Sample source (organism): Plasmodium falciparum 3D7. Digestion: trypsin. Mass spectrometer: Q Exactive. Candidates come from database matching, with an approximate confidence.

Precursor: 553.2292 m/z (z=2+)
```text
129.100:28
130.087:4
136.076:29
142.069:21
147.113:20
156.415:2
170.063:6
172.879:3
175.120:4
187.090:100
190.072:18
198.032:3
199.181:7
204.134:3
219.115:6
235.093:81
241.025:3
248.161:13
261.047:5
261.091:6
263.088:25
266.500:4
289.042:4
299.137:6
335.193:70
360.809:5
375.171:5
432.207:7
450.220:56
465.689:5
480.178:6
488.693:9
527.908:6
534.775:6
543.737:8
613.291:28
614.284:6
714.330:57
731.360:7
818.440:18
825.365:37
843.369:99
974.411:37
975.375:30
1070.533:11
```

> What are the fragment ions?
y1 (147.11) | y2 (248.16) | y3 (335.19) | y4 (450.22) | y6 (714.33) | y7 (843.37) | y8 (974.41) | b2 (263.09) | y1-NH3 (130.09) | y4-H2O (432.21) | y7-H2O (825.37) | a2 (235.09) | int ME (261.09) | imm. Y (136.08)

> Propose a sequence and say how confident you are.
MMETYN(deam)STK [very strong]

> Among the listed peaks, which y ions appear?
y1, y2, y3, y4, y6, y7 and y8.